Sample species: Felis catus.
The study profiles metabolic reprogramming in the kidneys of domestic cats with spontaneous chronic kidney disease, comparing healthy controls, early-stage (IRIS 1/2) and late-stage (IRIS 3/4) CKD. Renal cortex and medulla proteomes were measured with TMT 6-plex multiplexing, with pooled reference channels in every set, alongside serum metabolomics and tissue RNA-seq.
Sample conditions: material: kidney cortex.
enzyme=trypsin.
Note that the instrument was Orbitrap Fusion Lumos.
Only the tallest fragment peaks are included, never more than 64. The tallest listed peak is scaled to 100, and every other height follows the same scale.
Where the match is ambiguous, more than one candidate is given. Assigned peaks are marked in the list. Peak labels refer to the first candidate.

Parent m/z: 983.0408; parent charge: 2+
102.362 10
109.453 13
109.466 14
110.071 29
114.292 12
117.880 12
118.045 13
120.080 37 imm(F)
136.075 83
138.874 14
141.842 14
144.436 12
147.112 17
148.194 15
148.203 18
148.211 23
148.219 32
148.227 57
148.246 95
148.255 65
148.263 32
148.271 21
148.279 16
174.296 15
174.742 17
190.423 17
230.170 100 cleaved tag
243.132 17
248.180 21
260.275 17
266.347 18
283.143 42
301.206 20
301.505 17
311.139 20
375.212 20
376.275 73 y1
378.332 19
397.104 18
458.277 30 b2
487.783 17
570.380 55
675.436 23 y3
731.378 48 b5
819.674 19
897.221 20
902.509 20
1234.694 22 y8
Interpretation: [TMT6plex]-LDSADPDFTVWIK[TMT6plex]
Match confidence: 90%
Theoretical neutral mass: 1964.0661 Da
Share of listed intensity explained: 24%
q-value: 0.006
Measured neutral mass: 1964.067 Da
Stretches of unproven order: L1-D2, S3-D5, P6-V10, W11-I12